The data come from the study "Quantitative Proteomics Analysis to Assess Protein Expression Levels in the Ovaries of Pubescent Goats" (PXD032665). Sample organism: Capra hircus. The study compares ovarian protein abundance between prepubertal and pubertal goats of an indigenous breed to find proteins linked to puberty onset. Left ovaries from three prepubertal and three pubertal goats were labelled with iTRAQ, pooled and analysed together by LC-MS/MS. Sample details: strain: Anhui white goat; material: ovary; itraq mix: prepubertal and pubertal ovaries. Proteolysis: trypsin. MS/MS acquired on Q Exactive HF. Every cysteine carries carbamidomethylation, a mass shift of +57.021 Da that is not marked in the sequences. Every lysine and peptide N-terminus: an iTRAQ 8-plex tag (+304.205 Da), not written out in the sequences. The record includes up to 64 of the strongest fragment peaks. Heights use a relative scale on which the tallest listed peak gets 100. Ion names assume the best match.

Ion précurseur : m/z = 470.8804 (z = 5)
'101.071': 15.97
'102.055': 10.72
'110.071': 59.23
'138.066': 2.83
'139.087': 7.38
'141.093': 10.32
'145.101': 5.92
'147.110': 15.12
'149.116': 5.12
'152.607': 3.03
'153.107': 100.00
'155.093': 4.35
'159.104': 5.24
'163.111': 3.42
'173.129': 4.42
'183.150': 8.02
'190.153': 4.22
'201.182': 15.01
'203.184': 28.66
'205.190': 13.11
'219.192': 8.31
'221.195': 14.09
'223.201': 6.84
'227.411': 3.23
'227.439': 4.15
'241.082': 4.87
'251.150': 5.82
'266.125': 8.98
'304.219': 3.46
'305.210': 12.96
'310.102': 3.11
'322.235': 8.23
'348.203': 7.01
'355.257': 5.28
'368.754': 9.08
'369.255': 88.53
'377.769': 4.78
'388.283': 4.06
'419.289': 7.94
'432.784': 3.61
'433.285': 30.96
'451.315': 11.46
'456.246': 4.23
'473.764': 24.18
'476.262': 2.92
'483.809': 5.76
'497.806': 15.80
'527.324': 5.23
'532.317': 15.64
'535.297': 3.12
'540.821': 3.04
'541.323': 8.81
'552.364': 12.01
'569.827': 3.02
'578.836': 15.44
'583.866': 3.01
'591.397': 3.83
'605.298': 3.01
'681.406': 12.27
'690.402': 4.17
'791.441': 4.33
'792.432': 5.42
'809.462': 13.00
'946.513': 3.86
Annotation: 369.255 b1++, 110.071 H immonium, 433.285 b2++, 473.764 y5++, 101.071 Q immonium, 497.806 b3++, 532.317 b4-H2O++, 578.836 y7++, 809.462 y4, 305.210 tag ion, 681.406 y3, 552.364 y2, 451.315 y1, 102.055 E immonium, 266.125 int. HQ, 541.323 b4++, 348.203 int. PLH, 251.150 int. LH, 792.432 y4-NH3, 791.441 y4-H2O, 946.513 y5, 569.827 y7-H2O++, 605.298 int. PLHQE, 476.262 int. PLHQ
Candidate peptides:
1. KQESLPLHQETK	99%
Error: -5.4 ppm; Bond coverage: 10 of 11; Neutral mass: 2349.366 Da